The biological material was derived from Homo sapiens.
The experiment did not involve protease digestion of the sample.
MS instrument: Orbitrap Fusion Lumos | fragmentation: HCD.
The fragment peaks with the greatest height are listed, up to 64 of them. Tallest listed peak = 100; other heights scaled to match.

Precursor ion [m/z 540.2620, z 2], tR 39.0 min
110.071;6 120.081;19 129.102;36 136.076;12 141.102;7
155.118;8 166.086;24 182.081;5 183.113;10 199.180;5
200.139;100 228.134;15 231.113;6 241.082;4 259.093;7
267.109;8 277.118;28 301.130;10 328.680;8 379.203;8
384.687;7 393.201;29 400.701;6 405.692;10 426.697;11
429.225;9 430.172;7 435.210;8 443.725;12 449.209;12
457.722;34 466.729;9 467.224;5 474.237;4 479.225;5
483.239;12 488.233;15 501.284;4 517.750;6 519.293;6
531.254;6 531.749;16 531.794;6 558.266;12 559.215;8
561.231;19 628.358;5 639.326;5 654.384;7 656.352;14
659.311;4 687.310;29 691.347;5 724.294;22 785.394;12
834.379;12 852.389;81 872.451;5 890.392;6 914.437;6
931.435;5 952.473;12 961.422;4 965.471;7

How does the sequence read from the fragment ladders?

For the precursor at m/z 540.2620 in charge state 2+, the neutral mass is 1078.509 Da.

y ladder from the C-terminus, baseline water + proton = 19.018:
y1 166.086: +147.068 = F
y? 561.231: +395.145 = a stretch of undetermined residues
y? 724.294: +163.063 = Y
y? 852.389: +128.095 = K
y? 965.471: +113.082 = L/I
Going from the last y ion to the whole peptide (MH+): 114.05 = N

In the b series, reading runs from the N-terminus and begins at a proton (1.007):
b2 228.134: +227.127 = a gap that may be A + R, or L/I + N, or Q + V (this step gives no order)
b4 519.293: +291.159 = a gap that may be K + Y (this step gives no order)
b5 656.352: +137.059 = H
b6 785.394: +129.042 = E
b7 914.437: +129.043 = E
Mass difference, last b ion to MH+ minus H2O: 147.07 = F

matched_peptide = NIKYHEEF; calculated_mass = 1078.508 Da. The mass differences alone cannot distinguish L from I.

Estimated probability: 99%
Matched peaks:
  200.139 a2
  852.389 y6
  457.722 b7^2
  393.201 b6^2
  277.118 y2-18
  166.086 y1
  724.294 y5
  120.081 F immonium
  561.231 y4
  531.749 parent-17^2
  228.134 b2
  656.352 b5
  449.209 b7-17^2
  136.076 Y immonium
  483.239 y7^2
  785.394 b6
  834.379 y6-18
  558.266 internal KYHE
  426.697 y6^2
  301.130 internal YH
  429.225 internal KYH
  328.680 b5^2
  559.215 internal YHEE
  267.109 internal HE
  965.471 y7
  259.093 internal EE
  384.687 b6-17^2
  430.172 internal YHE
  914.437 b7
  519.293 b4
  110.071 H immonium
  531.254 parent-18^2
  628.358 a5
  639.326 b5-17
  474.237 y7-18^2
  241.082 internal EE-18
  501.284 b4-18